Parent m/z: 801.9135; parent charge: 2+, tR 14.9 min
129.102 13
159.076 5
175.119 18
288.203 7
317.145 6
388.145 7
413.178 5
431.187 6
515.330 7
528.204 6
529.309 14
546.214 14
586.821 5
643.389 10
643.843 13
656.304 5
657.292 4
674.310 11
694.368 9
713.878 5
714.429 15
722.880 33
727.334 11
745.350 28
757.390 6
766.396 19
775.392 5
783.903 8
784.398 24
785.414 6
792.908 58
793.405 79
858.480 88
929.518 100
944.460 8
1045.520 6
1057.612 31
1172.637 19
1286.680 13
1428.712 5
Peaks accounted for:
159.08 b2
175.12 y1
288.20 y2
317.15 b4
388.15 int(GTND)
413.18 b5-H2O
431.19 b5
515.33 y4
528.20 b6-H2O
529.31 y10^2
546.21 b6
586.82 y11^2
643.39 y5
643.84 y12^2
656.30 b7-H2O
674.31 b7
694.37 y13^2
713.88 y14-H2O^2
714.43 y6
722.88 y14^2
727.33 b8-H2O
745.35 b8
757.39 y15-H2O^2
766.40 y15^2
792.91 prec-H2O^2
793.41 prec-NH3^2
858.48 y8
929.52 y9
1057.61 y10
1172.64 y11
1286.68 y12
1428.71 b15
Potential peptides:
* ASGTNDKAGSAQNLLR, high
Elemental formula: C64H111N23O25 | Calculated mass: 1601.8121 Da | Precursor error: +0.2 ppm | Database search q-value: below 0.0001 | Source protein: L-glutamate gamma-semialdehyde dehydrogenase (Celly_0635, F0RB68)

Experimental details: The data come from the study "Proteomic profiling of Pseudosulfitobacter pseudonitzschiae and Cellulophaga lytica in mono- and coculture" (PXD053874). Organisms in this study: Cellulophaga lytica and Pseudosulfitobacter pseudonitzschiae. Recorded for this sample: material: cells from agar colonies; medium: RMAR agar (1.2% agar). The digestion used trypsin. Precursors were fragmented using HCD; instrument: Orbitrap Exploris 480.